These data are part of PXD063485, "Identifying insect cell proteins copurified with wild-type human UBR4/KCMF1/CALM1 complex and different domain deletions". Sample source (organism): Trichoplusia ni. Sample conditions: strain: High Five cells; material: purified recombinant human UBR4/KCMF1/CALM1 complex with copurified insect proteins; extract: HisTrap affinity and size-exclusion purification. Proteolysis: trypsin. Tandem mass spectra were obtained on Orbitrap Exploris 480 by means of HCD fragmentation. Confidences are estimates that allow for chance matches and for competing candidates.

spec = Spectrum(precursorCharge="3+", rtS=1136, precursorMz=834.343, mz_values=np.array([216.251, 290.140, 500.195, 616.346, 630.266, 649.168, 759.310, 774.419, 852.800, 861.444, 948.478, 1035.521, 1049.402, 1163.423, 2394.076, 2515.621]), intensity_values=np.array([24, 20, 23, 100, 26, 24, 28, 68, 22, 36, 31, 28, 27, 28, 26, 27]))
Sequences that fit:
  RC(cam)TPDEC(cam)EDESSSSSSAPATATR [90%]
Calculated mass: 2500.0078 Da | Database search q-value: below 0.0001
What each peak is: y6 (616.346), y8 (774.419), y9 (861.444), y10 (948.478), y11 (1035.521), b5 (630.266), b6 (759.310), b9 (1163.423)